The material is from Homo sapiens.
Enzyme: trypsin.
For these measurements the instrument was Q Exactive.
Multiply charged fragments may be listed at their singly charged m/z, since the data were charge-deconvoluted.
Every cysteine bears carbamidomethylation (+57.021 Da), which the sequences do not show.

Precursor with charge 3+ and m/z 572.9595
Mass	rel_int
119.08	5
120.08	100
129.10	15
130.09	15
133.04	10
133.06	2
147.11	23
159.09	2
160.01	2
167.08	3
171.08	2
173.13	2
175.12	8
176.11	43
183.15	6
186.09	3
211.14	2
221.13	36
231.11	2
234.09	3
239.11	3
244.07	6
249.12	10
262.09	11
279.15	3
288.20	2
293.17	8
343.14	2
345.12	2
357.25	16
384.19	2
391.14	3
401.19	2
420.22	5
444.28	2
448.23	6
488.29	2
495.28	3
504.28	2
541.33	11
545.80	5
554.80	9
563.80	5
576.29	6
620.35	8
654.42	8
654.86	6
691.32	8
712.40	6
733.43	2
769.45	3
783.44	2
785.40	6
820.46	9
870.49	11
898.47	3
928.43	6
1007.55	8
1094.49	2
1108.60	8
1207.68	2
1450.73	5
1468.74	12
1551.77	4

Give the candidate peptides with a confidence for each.
FTCTVTHTDLPSPLK
Confidence: very high, 99%

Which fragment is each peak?
120.08 is imm(F), 129.10 is y1-H2O, 130.09 is y1-NH3, 133.04 is imm(C(cam)), 147.11 is y1, 183.15 is internal LP-CO, 211.14 is internal LP, 221.13 is a2, 231.11 is b2-H2O, 234.09 is internal TC-CO, 239.11 is internal TH, 244.07 is internal TC-H2O, 249.12 is b2, 262.09 is internal TC, 357.25 is y3, 391.14 is b3-H2O, 444.28 is y4, 495.28 is y9-H2O^2, 504.28 is y9^2, 541.33 is y5, 545.80 is y10-H2O^2, 554.80 is y10^2, 654.42 is y6, 654.86 is y12^2, 769.45 is y7, 785.40 is y14^2, 870.49 is y8, 1007.55 is y9, 1108.60 is y10, 1207.68 is y11, 1450.73 is y13-H2O, 1468.74 is y13, 1551.77 is y14-H2O

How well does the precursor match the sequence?
theoretical_mz=572.9590; error=+0.8 ppm.

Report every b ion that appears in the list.
b2.

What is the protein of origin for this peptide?
Immunoglobulin heavy constant mu (IGHM, P01871), residues 301 to 315; number of other genes with the same peptide: 1.

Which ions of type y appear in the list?
y1, y3, y4, y5, y6, y7, y8, y9, y10, y11, y12, y13 and y14.